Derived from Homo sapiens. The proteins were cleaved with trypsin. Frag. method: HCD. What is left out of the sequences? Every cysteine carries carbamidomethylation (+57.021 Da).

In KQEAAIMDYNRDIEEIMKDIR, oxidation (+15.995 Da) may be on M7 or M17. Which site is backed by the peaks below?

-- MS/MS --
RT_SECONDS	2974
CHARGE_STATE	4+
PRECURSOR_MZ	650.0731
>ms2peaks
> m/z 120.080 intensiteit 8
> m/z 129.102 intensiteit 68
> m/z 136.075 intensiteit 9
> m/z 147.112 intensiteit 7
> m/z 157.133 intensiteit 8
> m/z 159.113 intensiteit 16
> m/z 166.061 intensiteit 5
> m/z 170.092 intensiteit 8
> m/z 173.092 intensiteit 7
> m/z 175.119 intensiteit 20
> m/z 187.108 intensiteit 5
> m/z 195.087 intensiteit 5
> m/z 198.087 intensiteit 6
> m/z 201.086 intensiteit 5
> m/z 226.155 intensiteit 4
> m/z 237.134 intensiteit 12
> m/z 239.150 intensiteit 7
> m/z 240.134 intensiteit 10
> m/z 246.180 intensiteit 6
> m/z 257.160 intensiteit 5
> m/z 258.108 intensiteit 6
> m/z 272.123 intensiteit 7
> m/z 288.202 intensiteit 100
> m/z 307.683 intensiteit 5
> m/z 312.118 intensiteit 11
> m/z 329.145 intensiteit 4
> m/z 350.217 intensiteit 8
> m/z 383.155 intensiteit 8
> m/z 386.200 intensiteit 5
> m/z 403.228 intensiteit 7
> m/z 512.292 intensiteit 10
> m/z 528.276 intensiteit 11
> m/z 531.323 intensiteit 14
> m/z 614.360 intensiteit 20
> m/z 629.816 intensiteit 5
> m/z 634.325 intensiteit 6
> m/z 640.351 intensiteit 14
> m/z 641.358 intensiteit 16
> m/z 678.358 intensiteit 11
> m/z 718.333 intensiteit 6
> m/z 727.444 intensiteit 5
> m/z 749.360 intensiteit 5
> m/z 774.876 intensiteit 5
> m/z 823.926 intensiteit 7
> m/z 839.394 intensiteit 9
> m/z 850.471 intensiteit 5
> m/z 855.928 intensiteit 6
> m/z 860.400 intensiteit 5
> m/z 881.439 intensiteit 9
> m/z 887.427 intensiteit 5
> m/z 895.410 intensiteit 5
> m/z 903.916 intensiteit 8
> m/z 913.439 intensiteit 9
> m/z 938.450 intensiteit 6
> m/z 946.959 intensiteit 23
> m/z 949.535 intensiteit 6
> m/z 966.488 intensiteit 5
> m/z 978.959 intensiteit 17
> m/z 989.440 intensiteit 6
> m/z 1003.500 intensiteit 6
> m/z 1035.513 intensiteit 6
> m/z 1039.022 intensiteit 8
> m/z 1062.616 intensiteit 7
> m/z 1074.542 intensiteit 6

So it is M17: KQEAAIMDYNRDIEEIM(ox)KDIR. y5 at 678.358, b14++ at 839.394 and y14++ at 913.439 can be matched with the modification on M17, but not with it on M7.

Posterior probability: 99%
Peak annotations:
- y2, 288.202
- y15-CH4SO++, 946.959
- y1, 175.119
- y5-CH4SO, 614.360
- y15++, 978.959
- b6, 641.358
- y4, 531.323
- b5, 528.276
- y5, 678.358
- b2-NH3, 240.134
- y14-CH4SO++, 881.439
- Imm-Y, 136.075
- y14++, 913.439
- b14++, 839.394
- b15++, 903.916
- b2-H2O++, 120.080
- int EAA, 272.123
- y3, 403.228
- b2-H2O, 239.150
- y13-CH4SO++, 823.926
- int EA-CO, 173.092
- b12++, 718.333
- int QE, 258.108
- y13++, 855.928
- b2, 257.160
- b13++, 774.876
- int EA, 201.086
- b3, 386.200
- y6-CH4SO, 727.444
- b8, 887.427
- b15-NH3++, 895.410
- int QEA, 329.145